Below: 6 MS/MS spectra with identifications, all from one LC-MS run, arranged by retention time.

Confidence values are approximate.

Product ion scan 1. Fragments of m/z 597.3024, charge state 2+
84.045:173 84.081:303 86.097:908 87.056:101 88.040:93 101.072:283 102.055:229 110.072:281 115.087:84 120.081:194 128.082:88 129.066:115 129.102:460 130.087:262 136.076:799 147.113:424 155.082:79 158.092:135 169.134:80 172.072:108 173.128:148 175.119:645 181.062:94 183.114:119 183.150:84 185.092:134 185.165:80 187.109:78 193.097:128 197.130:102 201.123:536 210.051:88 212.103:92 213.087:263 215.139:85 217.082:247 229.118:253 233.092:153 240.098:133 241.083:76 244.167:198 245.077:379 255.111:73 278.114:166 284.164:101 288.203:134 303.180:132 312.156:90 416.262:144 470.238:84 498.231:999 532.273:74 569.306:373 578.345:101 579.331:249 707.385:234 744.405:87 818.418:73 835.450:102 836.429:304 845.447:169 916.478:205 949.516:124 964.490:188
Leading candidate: YNATNNELVR, 90%
Monoisotopic mass: 1192.5836 Da | Protein: Small ribosomal subunit protein eS8 (rps-8, P48156) | Observed mass: 1192.590 Da
Peak assignments:
ion	m/z
y1	175.119
y6	744.405
y7	845.447
y8	916.478
b2	278.114
y1-17	158.092
immonium E-18	84.045
immonium L/I	86.097
immonium N	87.056
immonium E	102.055
immonium Y	136.076

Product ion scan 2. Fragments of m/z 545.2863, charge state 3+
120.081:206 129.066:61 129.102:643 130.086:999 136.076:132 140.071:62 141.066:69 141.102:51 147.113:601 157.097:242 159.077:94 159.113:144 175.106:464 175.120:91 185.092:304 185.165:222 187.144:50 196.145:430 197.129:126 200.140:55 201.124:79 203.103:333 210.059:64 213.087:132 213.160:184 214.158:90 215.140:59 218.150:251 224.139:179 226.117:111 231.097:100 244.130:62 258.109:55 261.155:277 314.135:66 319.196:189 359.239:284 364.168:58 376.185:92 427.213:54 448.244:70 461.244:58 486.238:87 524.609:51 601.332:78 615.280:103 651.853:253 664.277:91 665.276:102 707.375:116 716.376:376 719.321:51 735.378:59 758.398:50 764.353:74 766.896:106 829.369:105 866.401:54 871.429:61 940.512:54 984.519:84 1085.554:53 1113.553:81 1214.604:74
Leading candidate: TTETDLRQQLETAK, 99%
Monoisotopic mass: 1632.8319 Da | Protein: Rootletin-like coiled-coil domain-containing protein (lfi-1, A0A5E4LWV7) | Observed mass: 1632.837 Da
Peak assignments:
ion	m/z
y1	147.113
y2	218.150
y3	319.196
y4	448.244
y10^2	601.332
y11^2	651.853
y12^2	716.376
y13^2	766.896
b2	203.103
y1-18	129.102
y1-17	130.086
y2-18	200.140
y2-17	201.124
y12-18^2	707.375
b2-18	185.092
b3-18	314.135
a2	175.106
int(TE-18)	213.087
int(TE)	231.097

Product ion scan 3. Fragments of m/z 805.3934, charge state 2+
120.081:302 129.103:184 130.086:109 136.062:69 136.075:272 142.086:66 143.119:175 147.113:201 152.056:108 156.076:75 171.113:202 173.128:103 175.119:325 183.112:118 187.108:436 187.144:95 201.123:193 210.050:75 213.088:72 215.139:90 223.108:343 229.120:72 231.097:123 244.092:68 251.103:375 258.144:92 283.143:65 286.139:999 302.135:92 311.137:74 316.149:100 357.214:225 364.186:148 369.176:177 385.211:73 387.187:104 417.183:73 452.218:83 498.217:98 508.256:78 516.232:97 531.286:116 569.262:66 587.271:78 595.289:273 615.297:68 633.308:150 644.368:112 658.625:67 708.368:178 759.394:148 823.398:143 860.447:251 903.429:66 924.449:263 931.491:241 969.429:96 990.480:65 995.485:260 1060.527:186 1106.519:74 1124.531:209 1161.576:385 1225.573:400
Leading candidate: VADVTEATDISSM(+15.99)VR, 99%
Monoisotopic mass: 1608.7665 Da | Protein: Tetratricopeptide SHNi-TPR domain-containing protein (nasp-2, O17687) | Observed mass: 1608.772 Da
Peak assignments:
ion	m/z
y1	175.119
y4	508.256
y5	595.289
y6	708.368
y7	823.398
y8	924.449
y9	995.485
y10	1124.531
y11	1225.573
b2	171.113
b3	286.139
b4	385.211
b6	615.297
y5-64	531.286
y8-64	860.447
y9-64	931.491
y10-64	1060.527
y10-18	1106.519
y11-64	1161.576
a2	143.119
a3	258.144
a4	357.214
int(TEA)	302.135
int(DVT)	316.149
int(ADVT)	387.187

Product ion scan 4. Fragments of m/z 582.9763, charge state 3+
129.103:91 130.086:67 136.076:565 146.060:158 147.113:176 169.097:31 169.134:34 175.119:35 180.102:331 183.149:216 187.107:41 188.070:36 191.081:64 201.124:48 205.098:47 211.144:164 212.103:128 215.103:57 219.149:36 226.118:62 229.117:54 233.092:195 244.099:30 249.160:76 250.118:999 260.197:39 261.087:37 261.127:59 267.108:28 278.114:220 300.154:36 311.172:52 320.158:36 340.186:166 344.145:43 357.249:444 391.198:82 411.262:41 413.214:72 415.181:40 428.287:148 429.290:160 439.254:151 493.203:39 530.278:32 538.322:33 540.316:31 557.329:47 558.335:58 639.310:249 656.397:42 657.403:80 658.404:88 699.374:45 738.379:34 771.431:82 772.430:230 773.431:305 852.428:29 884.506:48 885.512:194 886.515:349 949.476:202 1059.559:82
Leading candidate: LM(+15.99)PIEVVPNVPEHEK, 90%
Monoisotopic mass: 1745.9022 Da | Protein: Large ribosomal subunit protein mL49 (mrpl-49, Q21939) | Observed mass: 1745.907 Da
Peak assignments:
ion	m/z
y1	147.113
y3	413.214
y5	639.310
y5^2	320.158
y6	738.379
y7	852.428
y8	949.476
b2	261.127
b6	699.374
y1-18	129.103
y1-17	130.086

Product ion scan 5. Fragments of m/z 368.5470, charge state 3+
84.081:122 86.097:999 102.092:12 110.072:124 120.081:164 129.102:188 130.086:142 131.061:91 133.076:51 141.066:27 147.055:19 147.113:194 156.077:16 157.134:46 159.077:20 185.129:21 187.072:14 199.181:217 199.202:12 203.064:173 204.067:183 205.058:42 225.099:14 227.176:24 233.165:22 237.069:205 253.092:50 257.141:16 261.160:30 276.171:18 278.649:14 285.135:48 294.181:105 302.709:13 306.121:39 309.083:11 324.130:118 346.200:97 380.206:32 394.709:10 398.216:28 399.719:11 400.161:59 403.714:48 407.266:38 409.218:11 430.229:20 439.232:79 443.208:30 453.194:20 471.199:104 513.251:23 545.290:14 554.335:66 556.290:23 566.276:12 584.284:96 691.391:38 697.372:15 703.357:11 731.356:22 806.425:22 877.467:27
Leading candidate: LIADHFLFK, 99%
Monoisotopic mass: 1102.6175 Da | Observed mass: 1102.619 Da
Peak assignments:
ion	m/z
y1	147.113
y2	294.181
y3	407.266
y4	554.335
y5	691.391
y5^2	346.200
y6	806.425
y6^2	403.714
y7^2	439.232
b2	227.176
b6	697.372
y1-18	129.102
y1-17	130.086
y2-18	276.171
y6-18^2	394.709
y7-18^2	430.229
a2	199.181
int(IA-28)	157.134
int(AD-28)	159.077
int(IA)	185.129
int(AD)	187.072
int(DH-28)	225.099
int(FL-28)	233.165
int(DH)	253.092
int(HF-28)	257.141
int(FL)	261.160
int(HF)	285.135
int(ADH)	324.130
int(HFL)	398.216
int(DHF)	400.161
int(ADHF)	471.199
int(HFLF)	545.290
immonium K-17	84.081
immonium L/I	86.097
immonium H	110.072
immonium F	120.081

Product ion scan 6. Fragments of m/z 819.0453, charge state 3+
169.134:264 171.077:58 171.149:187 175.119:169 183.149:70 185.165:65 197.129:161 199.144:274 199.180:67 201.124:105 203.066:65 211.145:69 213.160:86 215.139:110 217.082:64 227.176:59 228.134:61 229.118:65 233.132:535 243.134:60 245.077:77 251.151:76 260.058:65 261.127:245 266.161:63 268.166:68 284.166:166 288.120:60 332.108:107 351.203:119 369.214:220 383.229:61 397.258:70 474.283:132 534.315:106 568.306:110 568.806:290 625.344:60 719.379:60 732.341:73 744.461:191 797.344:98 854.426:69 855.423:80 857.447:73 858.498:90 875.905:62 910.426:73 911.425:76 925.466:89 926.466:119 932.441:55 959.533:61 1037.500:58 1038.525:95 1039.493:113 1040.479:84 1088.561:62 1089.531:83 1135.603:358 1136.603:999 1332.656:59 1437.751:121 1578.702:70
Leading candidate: M(+15.99)LSDELTADMDEETNPLHLHK, 99%
Monoisotopic mass: 2454.1043 Da | Protein: Glutathione reductase, mitochondrial (gsr-1, Q93379) | Observed mass: 2454.114 Da
Peak assignments:
ion	m/z
y3	397.258
y4	534.315
y6	744.461
y7	858.498
y8	959.533
y11	1332.656
y12^2	732.341
y13	1578.702
y15^2	875.905
y16^2	932.441
b2	261.127
y2-18	266.161
b2-64	197.129
a2	233.132
int(TAD)	288.120
int(SDE)	332.108

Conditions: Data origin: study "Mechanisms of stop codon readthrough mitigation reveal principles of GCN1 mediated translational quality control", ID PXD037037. The study covers Caenorhabditis elegans and Homo sapiens. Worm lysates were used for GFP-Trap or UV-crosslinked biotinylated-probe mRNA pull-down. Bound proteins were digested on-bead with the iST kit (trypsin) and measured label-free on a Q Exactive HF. Proteins were digested with trypsin. Instrument: Q Exactive HF (fragmentation by HCD).